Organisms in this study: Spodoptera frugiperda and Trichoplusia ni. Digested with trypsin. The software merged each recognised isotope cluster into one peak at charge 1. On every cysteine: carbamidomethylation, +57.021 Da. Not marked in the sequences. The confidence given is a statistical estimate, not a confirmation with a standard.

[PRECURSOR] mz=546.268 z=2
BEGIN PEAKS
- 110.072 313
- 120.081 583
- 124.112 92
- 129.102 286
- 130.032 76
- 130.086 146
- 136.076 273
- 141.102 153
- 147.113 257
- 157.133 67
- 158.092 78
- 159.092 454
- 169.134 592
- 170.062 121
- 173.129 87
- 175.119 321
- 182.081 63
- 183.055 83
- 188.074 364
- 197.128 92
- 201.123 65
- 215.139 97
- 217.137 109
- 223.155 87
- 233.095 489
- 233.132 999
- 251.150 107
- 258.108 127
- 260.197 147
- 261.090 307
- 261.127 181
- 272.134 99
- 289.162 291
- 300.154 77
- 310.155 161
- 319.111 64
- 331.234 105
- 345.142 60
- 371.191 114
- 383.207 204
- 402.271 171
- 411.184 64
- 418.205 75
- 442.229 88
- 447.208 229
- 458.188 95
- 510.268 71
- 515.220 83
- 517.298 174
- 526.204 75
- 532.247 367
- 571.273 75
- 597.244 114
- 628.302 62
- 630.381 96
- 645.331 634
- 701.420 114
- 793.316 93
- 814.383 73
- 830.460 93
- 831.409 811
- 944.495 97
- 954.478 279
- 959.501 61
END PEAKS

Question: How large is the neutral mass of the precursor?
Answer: By the relation M = (m/z − 1.00728) × 2, M is 1090.521 Da.

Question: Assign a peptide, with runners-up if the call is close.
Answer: M[Oxidation]LWLNENR (confidence 99%)

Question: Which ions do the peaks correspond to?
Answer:
mz,ion
158.09,y1-17
159.09,immonium W
175.12,y1
197.13,b2-64
233.13,a2
261.13,b2
272.13,y2-17
289.16,y2
383.21,b3-64
418.21,y3
447.21,b3
515.22,y4-17
532.25,y4
628.30,y5-17
645.33,y5
814.38,y6-17
831.41,y6
944.50,y7